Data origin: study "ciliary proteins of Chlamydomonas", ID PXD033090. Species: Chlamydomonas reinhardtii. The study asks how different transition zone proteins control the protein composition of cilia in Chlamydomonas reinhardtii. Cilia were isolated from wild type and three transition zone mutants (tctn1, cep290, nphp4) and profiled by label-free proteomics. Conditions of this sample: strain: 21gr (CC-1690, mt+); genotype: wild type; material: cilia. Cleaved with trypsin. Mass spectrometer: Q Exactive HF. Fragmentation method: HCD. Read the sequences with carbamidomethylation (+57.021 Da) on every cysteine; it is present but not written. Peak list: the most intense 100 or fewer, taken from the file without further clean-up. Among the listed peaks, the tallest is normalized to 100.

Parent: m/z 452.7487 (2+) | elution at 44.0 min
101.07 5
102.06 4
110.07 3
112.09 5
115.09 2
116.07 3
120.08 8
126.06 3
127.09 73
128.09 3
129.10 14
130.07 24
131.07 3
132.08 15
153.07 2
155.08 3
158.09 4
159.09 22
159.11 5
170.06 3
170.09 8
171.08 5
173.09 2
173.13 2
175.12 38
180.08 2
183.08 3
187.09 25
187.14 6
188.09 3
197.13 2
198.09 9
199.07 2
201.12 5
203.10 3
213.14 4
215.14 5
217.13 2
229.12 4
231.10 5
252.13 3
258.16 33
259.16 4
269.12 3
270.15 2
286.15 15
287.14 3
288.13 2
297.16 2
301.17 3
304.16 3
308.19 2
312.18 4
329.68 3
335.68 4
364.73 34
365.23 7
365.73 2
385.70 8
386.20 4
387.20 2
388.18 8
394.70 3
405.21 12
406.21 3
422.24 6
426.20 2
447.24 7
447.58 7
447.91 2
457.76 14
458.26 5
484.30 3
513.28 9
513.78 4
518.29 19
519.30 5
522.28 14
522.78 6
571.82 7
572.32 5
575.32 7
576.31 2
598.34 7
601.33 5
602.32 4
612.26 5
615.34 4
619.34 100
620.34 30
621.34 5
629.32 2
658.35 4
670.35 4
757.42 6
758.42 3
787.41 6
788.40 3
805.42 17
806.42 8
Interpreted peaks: 175.12 y1+ +R; 304.16 y2+ +E; 405.21 y3+ +T; 518.29 y4+ +L; 619.34 y5+ +T; 805.42 y6+ +W; 286.15 b2+ +VW; 601.33 b5+ +TLT; 158.09 y1-NH3+; 287.14 y2-NH3+; 388.18 y3-NH3+; 602.32 y5-NH3+; 301.17 y5-H2O++; 787.41 y6-H2O+; 394.70 y6-NH3++; 258.16 a2+; 102.06 imm. E; 112.09 imm. R-NH3; 159.09 imm. W; 259.16 a2+ isotope; 406.21 y3+ isotope; 519.30 y4+ isotope; 620.34 y5+ isotope; 621.34 y5+ 2nd isotope; 806.42 y6+ isotope
Top hit: VWTLTER
Match confidence: 0.99
PTMs: none
Elemental formula: C41H65N11O12
Precursor mass error: +1.6 ppm
Explained intensity: 42%
Bond coverage: 6 of 6
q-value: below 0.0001
Source protein: Uncharacterized protein (CHLRE_11g482001v5, A0A2K3D8S7)
Position in protein: 519-525